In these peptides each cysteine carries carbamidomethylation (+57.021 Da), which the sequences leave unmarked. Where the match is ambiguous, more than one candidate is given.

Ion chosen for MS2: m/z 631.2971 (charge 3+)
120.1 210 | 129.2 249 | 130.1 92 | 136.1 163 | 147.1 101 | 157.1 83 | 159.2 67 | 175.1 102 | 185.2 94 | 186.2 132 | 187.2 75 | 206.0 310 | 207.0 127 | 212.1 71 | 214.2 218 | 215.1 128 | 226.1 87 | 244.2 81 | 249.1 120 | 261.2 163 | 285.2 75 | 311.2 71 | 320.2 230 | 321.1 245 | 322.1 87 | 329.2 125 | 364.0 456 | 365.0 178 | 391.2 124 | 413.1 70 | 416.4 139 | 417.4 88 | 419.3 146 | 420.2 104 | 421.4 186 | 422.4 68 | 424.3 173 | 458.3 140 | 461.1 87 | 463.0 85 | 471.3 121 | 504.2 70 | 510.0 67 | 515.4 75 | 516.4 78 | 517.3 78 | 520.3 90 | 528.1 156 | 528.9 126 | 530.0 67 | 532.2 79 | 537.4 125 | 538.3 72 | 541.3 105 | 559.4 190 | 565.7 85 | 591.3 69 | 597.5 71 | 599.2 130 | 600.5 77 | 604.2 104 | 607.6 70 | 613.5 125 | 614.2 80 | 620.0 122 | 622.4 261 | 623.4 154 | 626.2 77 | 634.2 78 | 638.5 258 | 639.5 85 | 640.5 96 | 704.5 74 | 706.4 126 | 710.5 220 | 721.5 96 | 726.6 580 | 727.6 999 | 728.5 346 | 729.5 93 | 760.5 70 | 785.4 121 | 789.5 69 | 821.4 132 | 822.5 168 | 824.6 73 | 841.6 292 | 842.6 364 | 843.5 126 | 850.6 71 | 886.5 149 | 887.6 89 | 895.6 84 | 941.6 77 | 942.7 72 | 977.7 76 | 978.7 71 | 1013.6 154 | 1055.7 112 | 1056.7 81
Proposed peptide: KDDVTFDGQTM(+15.99)TLYNK (0.99)
Modifications: oxidation on M11; Molecular formula: C81H126N20O30S; Calculated monoisotopic mass: 1890.8669 Da; Precursor mass error: +1.3 ppm; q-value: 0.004; Protein match: DnaJ protein, putative (TGME49_258390, A0A125YTQ1); Taxon: Toxoplasma gondii; Observed mass: 1890.869 Da
Peak identities:
| m/z | ion |
|---|---|
| 638.5 | y_5 |
| 129.2 | y_1-H2O |
| 120.1 | F immonium |
| 559.4 | b_5 |
| 424.3 | y_3 |
| 261.2 | y_2 |
| 136.1 | Y immonium |
| 886.5 | y_7 |
| 458.3 | b_4 |
| 821.4 | b_7 |
| 706.4 | b_6 |
| 537.4 | y_4 |
| 785.4 | y_6 |
| 541.3 | b_5-H2O |
| 147.1 | y_1 |
| 887.6 | y_7 M+1 |
| 639.5 | y_5 M+1 |
| 244.2 | b_2 |

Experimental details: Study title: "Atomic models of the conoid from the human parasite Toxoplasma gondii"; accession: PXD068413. The biological material was derived from Toxoplasma gondii. Digestion: trypsin. The spectra were recorded on Orbitrap Eclipse. Fragment m/z values are accurate only to about 0.5.